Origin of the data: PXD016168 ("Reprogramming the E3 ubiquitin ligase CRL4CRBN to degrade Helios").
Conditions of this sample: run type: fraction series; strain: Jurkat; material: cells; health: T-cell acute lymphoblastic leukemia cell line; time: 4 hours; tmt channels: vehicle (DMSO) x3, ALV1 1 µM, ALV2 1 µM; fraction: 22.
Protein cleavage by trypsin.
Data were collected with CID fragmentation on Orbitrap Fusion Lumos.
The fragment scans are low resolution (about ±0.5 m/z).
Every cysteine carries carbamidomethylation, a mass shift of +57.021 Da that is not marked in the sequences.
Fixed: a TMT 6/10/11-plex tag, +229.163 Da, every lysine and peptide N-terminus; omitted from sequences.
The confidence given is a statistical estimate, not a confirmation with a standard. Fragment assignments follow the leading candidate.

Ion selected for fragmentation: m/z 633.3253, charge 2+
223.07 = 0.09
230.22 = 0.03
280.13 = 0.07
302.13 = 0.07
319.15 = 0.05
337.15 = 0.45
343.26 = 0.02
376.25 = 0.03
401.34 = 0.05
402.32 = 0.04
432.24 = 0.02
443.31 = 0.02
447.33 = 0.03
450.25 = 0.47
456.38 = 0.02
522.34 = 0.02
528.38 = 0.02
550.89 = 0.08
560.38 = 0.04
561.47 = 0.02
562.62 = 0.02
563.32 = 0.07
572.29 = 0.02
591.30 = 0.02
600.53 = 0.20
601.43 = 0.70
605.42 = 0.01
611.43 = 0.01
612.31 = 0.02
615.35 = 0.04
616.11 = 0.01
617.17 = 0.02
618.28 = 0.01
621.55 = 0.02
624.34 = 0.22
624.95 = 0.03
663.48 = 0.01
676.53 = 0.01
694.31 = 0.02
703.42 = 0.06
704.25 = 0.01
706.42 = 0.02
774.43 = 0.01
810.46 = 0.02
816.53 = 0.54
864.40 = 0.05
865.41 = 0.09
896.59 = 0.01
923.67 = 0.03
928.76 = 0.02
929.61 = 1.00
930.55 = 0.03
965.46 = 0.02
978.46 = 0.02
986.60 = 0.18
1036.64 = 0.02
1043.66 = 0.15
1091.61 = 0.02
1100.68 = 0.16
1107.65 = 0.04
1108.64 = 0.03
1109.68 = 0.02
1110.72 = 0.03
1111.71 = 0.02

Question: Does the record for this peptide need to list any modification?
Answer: Yes. Present: oxidation on M10.

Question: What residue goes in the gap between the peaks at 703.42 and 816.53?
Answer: The gap is 113.11, which matches leucine or isoleucine (L/I), residue mass 113.08.

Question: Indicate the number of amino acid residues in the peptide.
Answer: Residue count: 10.

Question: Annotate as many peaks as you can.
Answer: y2 223.07 | y3 280.13 | y4-H2O 319.15 | y4 337.15 | y5 450.25 | y6 563.32 | b3 572.29 | precursor-H2O^2+ 624.34 | y7 694.31 | b4 703.42 | b4 M+1 704.25 | b5 816.53 | b6 929.61 | b6 M+1 930.55 | b7 986.60 | b8 1043.66 | b9 1100.68

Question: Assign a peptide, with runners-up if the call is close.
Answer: VNEMIIGGGM[Oxidation]
Chance of being right: 99%